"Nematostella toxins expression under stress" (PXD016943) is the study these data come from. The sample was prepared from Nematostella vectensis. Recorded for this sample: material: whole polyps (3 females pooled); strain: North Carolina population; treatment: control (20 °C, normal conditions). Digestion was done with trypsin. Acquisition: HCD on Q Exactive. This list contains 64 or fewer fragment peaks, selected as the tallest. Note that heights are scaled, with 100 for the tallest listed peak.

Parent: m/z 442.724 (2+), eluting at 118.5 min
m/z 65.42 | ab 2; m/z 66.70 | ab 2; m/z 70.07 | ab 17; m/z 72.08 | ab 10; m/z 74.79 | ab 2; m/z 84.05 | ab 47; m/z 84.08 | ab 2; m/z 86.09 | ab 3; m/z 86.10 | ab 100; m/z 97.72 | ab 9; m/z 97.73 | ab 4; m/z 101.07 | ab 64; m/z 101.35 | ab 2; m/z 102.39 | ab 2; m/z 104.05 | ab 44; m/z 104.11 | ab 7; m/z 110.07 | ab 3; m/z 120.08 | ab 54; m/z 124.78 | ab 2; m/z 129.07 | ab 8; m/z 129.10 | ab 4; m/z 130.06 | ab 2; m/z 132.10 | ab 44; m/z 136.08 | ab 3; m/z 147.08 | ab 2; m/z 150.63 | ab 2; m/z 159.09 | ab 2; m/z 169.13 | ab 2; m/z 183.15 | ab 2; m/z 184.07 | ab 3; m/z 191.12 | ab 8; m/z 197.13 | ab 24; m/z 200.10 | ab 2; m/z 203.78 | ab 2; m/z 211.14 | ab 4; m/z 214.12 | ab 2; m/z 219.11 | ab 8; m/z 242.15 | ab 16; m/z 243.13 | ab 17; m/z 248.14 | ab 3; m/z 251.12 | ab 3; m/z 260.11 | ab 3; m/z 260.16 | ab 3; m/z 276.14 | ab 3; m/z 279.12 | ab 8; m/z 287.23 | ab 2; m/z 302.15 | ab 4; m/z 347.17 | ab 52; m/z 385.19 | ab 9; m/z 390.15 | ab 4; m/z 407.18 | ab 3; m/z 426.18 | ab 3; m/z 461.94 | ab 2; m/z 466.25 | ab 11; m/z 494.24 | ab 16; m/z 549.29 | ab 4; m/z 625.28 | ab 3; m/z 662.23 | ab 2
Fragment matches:
132.10 y1
260.16 y2
219.11 b2
347.17 b3
494.24 b4
625.28 b5
242.15 y2-H2O
243.13 y2-NH3
191.12 a2
466.25 a4
200.10 int AQ
248.14 int QF-CO
251.12 int FM-CO
260.11 int MQ
276.14 int QF
279.12 int FM
407.18 int QFM
84.05 Imm-Q-NH3
86.10 Imm-L/I
101.07 Imm-Q
104.05 Imm-M
120.08 Imm-F
Candidate peptides: {"FAQFMQL": "probable, 90%"}
Molecular formula: C42H61N9O10S | Share of listed intensity explained: 76% | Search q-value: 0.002 | Protein match: EF-hand domain-containing protein (NEMVEDRAFT_v1g247005, A7SRU9) | Residues: 62-68 | Protein's organism: Nematostella vectensis | Observed mass: 883.433 Da | Stretches of unproven order: F1-A2